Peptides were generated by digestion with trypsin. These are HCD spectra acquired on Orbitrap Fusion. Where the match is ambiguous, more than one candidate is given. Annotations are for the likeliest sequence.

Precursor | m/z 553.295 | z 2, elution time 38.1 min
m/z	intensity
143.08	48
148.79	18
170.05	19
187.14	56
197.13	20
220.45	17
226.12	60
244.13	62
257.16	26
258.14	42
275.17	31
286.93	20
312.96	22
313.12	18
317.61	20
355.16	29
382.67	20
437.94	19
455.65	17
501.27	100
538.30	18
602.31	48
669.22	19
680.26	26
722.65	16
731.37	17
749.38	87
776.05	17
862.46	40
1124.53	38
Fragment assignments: y2 at 275.17 | y4 at 501.27 | y5 at 602.31 | y6 at 749.38 | y7 at 862.46 | b2 at 143.08 | b3 at 244.13 | y2-H2O at 257.16 | y2-NH3 at 258.14 | y6-H2O at 731.37 | b3-H2O at 226.12 | internal PEQ at 355.16
Matches:
#1 AATLFTPEQK - fairly confident, 90%
PTMs: none
Molecular formula: C50H80N12O16
Matched intensity: 59%
Bonds covered: 6 of 9
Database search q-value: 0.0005
Neutral mass: 1104.575 Da
Stretches of unproven order: P7-E8, Q9-K10